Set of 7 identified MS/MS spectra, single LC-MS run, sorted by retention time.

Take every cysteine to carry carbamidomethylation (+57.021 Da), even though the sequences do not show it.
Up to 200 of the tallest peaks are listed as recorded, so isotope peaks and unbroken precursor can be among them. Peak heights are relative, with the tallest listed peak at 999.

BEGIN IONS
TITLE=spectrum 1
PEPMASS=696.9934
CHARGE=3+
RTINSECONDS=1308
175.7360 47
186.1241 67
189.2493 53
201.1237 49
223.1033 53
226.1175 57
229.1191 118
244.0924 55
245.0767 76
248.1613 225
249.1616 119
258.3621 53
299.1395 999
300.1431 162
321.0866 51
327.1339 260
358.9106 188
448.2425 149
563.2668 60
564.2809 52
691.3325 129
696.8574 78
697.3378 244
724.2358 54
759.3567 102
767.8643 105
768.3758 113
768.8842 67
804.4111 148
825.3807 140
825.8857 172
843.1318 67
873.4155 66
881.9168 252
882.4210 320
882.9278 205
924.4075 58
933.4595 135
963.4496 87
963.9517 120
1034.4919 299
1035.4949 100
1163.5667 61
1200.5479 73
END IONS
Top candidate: YYLDEENKTEIQDAETK
Certainty: 99%
Formula: C90H137N21O36
Share of listed intensity explained: 74%
Ion assignments:
| m/z | ion |
|---|---|
| 248.1613 | y2 |
| 448.2425 | y4 |
| 563.2668 | y5 |
| 691.3325 | y6 |
| 804.4111 | y7 |
| 933.4595 | y8 |
| 1034.4919 | y9 |
| 767.8643 | y13^2 |
| 825.3807 | y14^2 |
| 881.9168 | y15^2 |
| 963.4496 | y16^2 |
| 327.1339 | b2 |
| 759.3567 | y13-NH3^2 |
| 873.4155 | y15-NH3^2 |
| 299.1395 | a2 |
| 201.1237 | internal-LD-CO |
| 229.1191 | internal-LD |
| 244.0924 | internal-EN |
| 245.0767 | internal-DE |
| 300.1431 | a2 13C |
| 825.8857 | y14^2 13C |
| 882.4210 | y15^2 13C |
| 882.9278 | y15^2 13C2 |
| 963.9517 | y16^2 13C |
| 1035.4949 | y9 13C |

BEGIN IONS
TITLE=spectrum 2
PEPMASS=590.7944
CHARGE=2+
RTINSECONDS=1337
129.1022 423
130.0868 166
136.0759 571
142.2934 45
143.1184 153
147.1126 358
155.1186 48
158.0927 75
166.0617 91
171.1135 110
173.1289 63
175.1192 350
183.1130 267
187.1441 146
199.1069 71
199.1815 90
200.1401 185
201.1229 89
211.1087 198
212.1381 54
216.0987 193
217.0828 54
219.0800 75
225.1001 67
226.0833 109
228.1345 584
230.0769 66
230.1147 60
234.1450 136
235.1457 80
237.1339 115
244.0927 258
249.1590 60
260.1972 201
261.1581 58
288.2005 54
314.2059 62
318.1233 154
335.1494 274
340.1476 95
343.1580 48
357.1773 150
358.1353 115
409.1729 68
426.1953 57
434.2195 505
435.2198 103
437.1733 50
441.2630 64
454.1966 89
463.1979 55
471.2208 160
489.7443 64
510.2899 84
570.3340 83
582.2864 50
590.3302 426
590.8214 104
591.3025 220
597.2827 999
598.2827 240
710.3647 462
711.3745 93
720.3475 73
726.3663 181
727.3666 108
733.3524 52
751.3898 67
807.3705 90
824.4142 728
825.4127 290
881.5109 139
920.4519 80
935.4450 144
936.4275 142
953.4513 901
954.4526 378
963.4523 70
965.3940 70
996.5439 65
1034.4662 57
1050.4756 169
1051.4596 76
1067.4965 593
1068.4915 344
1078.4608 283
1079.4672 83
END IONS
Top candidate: INENLYVCR
Certainty: 99%
Formula: C50H81N15O16S
Share of listed intensity explained: 61%
Ion assignments:
| m/z | ion |
|---|---|
| 175.1192 | y1 |
| 335.1494 | y2 |
| 434.2195 | y3 |
| 597.2827 | y4 |
| 710.3647 | y5 |
| 824.4142 | y6 |
| 953.4513 | y7 |
| 1067.4965 | y8 |
| 228.1345 | b2 |
| 357.1773 | b3 |
| 471.2208 | b4 |
| 158.0927 | y1-NH3 |
| 318.1233 | y2-NH3 |
| 935.4450 | y7-H2O |
| 936.4275 | y7-NH3 |
| 1050.4756 | y8-NH3 |
| 211.1087 | b2-NH3 |
| 340.1476 | b3-NH3 |
| 454.1966 | b4-NH3 |
| 200.1401 | a2 |
| 216.0987 | internal-NE-CO |
| 226.0833 | internal-NE-H2O |
| 244.0927 | internal-NE |
| 358.1353 | internal-NEN |
| 136.0759 | imm. Y |
| 435.2198 | y3 13C |
| 598.2827 | y4 13C |
| 711.3745 | y5 13C |
| 825.4127 | y6 13C |
| 954.4526 | y7 13C |
| 1068.4915 | y8 13C |

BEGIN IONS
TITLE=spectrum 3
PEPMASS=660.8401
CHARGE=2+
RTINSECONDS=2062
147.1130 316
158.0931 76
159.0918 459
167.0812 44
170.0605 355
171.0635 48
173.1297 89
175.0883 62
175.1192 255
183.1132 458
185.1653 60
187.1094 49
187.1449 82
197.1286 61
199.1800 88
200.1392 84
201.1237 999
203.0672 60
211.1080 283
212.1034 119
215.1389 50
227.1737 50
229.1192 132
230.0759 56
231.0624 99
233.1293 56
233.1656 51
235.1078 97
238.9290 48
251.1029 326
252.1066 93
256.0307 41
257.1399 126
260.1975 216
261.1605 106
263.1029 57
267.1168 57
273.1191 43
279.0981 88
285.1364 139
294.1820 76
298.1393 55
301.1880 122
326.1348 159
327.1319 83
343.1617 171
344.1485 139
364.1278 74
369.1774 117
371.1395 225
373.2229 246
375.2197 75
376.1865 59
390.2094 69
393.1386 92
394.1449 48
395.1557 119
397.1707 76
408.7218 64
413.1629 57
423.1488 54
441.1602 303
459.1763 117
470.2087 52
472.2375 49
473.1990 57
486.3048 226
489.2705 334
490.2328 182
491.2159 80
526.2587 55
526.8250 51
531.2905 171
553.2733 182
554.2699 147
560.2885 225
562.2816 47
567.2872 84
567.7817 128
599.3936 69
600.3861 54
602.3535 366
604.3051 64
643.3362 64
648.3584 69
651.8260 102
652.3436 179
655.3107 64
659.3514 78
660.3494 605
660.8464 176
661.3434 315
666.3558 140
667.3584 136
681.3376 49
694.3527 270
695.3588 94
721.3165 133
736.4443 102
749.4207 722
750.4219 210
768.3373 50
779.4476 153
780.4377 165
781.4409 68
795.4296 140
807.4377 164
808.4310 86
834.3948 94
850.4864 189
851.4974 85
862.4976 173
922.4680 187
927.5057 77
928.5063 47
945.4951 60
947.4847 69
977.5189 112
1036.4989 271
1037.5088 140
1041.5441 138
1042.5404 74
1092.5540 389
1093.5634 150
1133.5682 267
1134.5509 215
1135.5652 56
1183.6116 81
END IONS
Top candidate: EVDDIFINDLK
Certainty: 99%
Formula: C59H93N13O21
Share of listed intensity explained: 32%
Ion assignments:
| m/z | ion |
|---|---|
| 147.1130 | y1 |
| 260.1975 | y2 |
| 375.2197 | y3 |
| 489.2705 | y4 |
| 602.3535 | y5 |
| 749.4207 | y6 |
| 862.4976 | y7 |
| 977.5189 | y8 |
| 1092.5540 | y9 |
| 229.1192 | b2 |
| 344.1485 | b3 |
| 459.1763 | b4 |
| 472.2375 | y4-NH3 |
| 211.1080 | b2-H2O |
| 326.1348 | b3-H2O |
| 441.1602 | b4-H2O |
| 201.1237 | a2 |
| 651.8260 | prec-H2O^2 |
| 343.1617 | internal-IND |
| 376.1865 | internal-DIF |
| 490.2328 | internal-FIND |
| 491.2159 | internal-DDIF |
| 750.4219 | y6 13C |
| 1093.5634 | y9 13C |
Likely interfering peptide: DYNFLIYAGSR, 2+, precursor 659.83. Ions: y1 175.1192, b2 279.0981, y4 390.2094, b3 393.1386, y5 553.2733, y6 666.3558, y7 779.4476

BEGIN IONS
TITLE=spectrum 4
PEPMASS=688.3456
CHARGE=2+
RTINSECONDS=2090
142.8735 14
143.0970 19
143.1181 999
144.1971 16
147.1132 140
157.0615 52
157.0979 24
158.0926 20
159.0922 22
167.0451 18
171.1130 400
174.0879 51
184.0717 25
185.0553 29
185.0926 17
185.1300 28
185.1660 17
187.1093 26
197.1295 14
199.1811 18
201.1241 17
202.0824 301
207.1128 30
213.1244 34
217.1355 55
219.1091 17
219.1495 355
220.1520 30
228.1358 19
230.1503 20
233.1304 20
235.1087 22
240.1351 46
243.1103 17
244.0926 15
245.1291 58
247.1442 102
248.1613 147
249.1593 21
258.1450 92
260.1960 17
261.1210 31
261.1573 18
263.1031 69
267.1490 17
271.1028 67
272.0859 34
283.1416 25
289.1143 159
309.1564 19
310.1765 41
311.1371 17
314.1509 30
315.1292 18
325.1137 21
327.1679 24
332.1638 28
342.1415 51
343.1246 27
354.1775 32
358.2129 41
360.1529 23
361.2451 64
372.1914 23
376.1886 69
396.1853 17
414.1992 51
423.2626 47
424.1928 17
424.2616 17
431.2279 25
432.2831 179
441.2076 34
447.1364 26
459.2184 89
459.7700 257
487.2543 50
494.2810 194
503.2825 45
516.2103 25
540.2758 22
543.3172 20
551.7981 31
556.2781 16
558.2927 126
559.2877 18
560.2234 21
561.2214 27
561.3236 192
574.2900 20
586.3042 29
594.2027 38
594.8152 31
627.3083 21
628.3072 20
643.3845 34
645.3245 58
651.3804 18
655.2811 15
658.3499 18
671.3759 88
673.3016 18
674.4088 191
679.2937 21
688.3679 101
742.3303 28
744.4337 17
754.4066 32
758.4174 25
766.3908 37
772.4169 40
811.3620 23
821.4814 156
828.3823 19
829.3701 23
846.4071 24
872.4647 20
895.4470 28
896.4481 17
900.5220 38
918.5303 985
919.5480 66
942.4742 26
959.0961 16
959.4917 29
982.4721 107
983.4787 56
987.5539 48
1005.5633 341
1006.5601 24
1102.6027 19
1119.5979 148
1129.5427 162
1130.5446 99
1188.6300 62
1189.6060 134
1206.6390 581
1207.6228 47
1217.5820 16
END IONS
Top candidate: FVFSEDDILYK
Certainty: 90%
Formula: C66H94N12O20
Share of listed intensity explained: 12%
Ion assignments:
| m/z | ion |
|---|---|
| 147.1132 | y1 |
| 310.1765 | y2 |
| 423.2626 | y3 |
| 766.3908 | y6 |
| 895.4470 | y7 |
| 982.4721 | y8 |
| 1129.5427 | y9 |
| 247.1442 | b2 |
| 219.1495 | a2 |
| 220.1520 | a2 13C |
| 424.2616 | y3 13C |
| 896.4481 | y7 13C |
| 983.4787 | y8 13C |
| 1130.5446 | y9 13C |

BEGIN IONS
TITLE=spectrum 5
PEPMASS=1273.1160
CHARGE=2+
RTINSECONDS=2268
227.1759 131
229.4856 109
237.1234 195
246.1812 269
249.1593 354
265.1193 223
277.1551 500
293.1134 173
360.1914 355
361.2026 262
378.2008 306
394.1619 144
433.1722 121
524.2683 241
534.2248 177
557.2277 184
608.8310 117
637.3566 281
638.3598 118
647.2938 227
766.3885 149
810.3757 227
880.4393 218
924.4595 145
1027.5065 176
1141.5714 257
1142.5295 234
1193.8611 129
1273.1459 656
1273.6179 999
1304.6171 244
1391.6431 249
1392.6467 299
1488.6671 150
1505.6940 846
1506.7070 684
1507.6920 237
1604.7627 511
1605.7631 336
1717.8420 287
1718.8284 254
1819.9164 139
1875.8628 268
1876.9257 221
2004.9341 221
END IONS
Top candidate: IYTYEGTLVNSYNFNELYDVK
Certainty: 99%
Formula: C118H169N25O38
Share of listed intensity explained: 67%
Ion assignments:
| m/z | ion |
|---|---|
| 246.1812 | y2 |
| 361.2026 | y3 |
| 524.2683 | y4 |
| 637.3566 | y5 |
| 766.3885 | y6 |
| 880.4393 | y7 |
| 1027.5065 | y8 |
| 1141.5714 | y9 |
| 1304.6171 | y10 |
| 1391.6431 | y11 |
| 1505.6940 | y12 |
| 1604.7627 | y13 |
| 1717.8420 | y14 |
| 2004.9341 | y17 |
| 277.1551 | b2 |
| 378.2008 | b3 |
| 1488.6671 | y12-NH3 |
| 360.1914 | b3-H2O |
| 810.3757 | b7-H2O |
| 249.1593 | a2 |
| 237.1234 | internal-YT-CO |
| 265.1193 | internal-YT |
| 293.1134 | internal-YE |
| 394.1619 | internal-TYE |
| 557.2277 | internal-YTYE |
| 638.3598 | y5 13C |
| 1392.6467 | y11 13C |
| 1506.7070 | y12 13C |
| 1605.7631 | y13 13C |

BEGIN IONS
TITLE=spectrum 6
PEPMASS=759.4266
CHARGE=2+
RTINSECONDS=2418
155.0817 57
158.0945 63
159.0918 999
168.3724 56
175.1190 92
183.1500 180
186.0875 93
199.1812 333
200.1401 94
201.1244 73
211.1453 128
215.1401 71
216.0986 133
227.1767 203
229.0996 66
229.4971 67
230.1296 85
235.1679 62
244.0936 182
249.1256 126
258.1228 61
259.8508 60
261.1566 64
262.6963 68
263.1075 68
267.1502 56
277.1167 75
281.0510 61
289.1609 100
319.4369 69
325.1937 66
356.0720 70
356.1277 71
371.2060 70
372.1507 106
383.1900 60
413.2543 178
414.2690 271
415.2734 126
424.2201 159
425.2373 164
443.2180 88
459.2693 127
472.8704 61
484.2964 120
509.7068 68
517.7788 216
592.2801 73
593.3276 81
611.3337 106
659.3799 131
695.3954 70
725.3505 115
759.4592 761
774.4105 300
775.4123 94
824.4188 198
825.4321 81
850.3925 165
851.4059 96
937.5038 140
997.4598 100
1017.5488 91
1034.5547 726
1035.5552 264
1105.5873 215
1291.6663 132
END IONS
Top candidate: LLWAPIVDSVYNK
Certainty: 99%
Formula: C73H112N16O19
Share of listed intensity explained: 48%
Ion assignments:
| m/z | ion |
|---|---|
| 261.1566 | y2 |
| 424.2201 | y3 |
| 725.3505 | y6 |
| 824.4188 | y7 |
| 937.5038 | y8 |
| 1034.5547 | y9 |
| 517.7788 | y9^2 |
| 1105.5873 | y10 |
| 1291.6663 | y11 |
| 227.1767 | b2 |
| 413.2543 | b3 |
| 484.2964 | b4 |
| 199.1812 | a2 |
| 183.1500 | internal-PI-CO |
| 211.1453 | internal-PI |
| 230.1296 | internal-WA-CO |
| 258.1228 | internal-WA |
| 371.2060 | internal-LWA |
| 425.2373 | internal-PIVD |
| 159.0918 | imm. W |
| 1035.5552 | y9 13C |

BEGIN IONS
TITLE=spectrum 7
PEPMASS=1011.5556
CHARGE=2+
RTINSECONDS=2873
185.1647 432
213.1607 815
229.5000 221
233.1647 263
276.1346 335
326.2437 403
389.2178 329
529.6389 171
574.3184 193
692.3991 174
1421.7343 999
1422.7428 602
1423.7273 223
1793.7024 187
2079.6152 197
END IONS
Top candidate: LVIFQPFENEIIEGFVK
Certainty: 90%
Formula: C98H148N20O26
Share of listed intensity explained: 74%
Ion assignments:
| m/z | ion |
|---|---|
| 692.3991 | y6 |
| 1421.7343 | y12 |
| 213.1607 | b2 |
| 326.2437 | b3 |
| 185.1647 | a2 |
| 276.1346 | internal-FQ |
| 389.2178 | internal-IFQ |
| 1422.7428 | y12 13C |

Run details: The peptides come from proteins digested with trypsin. The experiment used HCD for fragmentation.